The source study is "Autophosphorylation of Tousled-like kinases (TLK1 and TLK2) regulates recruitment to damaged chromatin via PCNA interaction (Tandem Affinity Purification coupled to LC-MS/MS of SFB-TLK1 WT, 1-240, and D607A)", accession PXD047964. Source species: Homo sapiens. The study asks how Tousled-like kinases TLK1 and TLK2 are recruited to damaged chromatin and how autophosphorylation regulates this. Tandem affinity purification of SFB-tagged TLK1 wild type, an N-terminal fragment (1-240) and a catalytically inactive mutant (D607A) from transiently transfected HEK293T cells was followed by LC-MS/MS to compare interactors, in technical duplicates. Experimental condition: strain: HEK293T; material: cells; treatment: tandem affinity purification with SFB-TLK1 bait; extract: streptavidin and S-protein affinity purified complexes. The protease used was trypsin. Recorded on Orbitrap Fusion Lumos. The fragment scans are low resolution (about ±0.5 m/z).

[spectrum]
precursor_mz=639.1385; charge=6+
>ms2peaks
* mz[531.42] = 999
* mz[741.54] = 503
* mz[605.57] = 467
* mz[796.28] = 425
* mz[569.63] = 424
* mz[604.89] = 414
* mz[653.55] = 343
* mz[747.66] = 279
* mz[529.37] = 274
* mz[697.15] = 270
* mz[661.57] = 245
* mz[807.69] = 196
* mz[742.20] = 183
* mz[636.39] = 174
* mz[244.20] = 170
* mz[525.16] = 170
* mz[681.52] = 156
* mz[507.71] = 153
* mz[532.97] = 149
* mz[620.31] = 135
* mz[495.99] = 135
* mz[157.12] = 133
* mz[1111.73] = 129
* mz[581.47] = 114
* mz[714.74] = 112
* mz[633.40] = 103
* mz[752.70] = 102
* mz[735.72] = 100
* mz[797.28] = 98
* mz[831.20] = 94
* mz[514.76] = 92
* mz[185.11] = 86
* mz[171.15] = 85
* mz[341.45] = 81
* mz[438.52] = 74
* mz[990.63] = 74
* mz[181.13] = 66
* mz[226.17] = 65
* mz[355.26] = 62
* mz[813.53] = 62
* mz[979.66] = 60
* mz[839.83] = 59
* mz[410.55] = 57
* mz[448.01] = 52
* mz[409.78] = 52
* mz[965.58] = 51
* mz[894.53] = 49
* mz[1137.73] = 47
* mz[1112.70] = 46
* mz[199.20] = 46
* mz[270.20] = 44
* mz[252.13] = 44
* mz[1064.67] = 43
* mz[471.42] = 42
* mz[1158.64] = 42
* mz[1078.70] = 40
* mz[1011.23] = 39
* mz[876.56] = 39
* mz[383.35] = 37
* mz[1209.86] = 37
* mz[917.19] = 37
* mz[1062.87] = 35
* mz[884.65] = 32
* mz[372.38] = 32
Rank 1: SPQNSHSHSTPSSSVRPNS[Phospho]PSPTALAFGDHPIVQPK with an M+1 precursor
Chance of being right: 30%
Other possibilities: SPQNSHSHST[Phospho]PSSSVRPNSPSPTALAFGDHPIVQPK with an M+1 precursor (20%); SPQNSHSHSTPSSSVRPNSPS[Phospho]PTALAFGDHPIVQPK with an M+1 precursor (15%); SPQNSHSHS[Phospho]TPSSSVRPNSPSPTALAFGDHPIVQPK with an M+1 precursor (5%)
The site of the modification is ambiguous.
Neutral mass: 3828.787 Da (M+1 peak)
Assigned peaks for the first candidate: a2 or b3++ 157.12; b2 185.11; y2-H2O 226.17; y2 244.20; y6++ 341.45; y3-NH3 355.26; y3 372.38; y7++ 409.78; y4 471.42; y9++ 495.99; y10++ 569.63; y11++ 604.89; b6-H2O 633.40; y12++ 661.57; y6 681.52; y13++ 697.15; y14++ 747.66; y15++ 796.28; y9 990.63; y10 1137.73